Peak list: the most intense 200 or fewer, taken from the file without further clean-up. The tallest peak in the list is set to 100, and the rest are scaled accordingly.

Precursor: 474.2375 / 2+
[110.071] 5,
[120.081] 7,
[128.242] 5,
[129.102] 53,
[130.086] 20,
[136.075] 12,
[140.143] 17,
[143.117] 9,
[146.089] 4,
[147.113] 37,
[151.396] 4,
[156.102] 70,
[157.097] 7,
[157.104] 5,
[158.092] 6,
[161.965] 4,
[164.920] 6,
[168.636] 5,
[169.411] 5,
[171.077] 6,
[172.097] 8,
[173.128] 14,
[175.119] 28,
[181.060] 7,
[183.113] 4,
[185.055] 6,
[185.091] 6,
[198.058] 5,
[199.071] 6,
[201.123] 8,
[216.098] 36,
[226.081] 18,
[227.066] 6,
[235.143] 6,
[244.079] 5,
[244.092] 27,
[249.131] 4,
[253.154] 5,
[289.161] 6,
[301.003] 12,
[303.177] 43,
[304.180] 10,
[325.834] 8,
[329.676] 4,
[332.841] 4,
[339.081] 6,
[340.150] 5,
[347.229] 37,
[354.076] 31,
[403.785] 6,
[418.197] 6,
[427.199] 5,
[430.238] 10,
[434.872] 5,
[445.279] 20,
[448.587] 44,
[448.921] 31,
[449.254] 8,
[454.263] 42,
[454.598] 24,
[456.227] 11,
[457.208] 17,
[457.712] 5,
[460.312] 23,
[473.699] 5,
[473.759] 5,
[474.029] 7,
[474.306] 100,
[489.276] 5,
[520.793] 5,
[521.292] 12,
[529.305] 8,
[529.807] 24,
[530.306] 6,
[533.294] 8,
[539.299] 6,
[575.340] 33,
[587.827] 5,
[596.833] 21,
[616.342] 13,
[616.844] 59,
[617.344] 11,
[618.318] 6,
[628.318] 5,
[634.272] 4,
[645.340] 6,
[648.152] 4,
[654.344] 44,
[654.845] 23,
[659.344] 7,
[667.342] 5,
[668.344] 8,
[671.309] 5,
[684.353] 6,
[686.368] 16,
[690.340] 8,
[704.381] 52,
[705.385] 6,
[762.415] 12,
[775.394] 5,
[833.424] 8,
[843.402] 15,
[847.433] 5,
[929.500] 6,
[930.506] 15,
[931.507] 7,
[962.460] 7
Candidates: {"NEEDLK[+72.0211]K": "90%"}
Mods: lactylation on K6 | Elemental formula: C39H66N10O17 | Monoisotopic mass: 946.4607 Da | Precursor mass error: -0.3 ppm | Matched intensity: 24% | Bond coverage: 6 of 6 | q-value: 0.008 | Precursor neutral mass: 946.460 Da
Ions assigned: 147.113 y1; 347.229 y2; 460.312 y3; 575.340 y4; 704.381 y5; 833.424 y6; 244.092 b2; 129.102 y1-H2O; 130.086 y1-NH3; 686.368 y5-H2O; 226.081 b2-H2O; 227.066 b2-NH3; 216.098 a2; 705.385 y5 13C

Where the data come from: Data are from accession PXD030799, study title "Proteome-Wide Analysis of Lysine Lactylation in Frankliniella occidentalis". The sample material stems from Frankliniella sp. BIOUG14947-G11. Experimental condition: material: whole insect; extract: anti-lactyllysine immunoaffinity enrichment. The protease used was trypsin. Fragmentation was carried out by HCD, with Q Exactive HF as the instrument.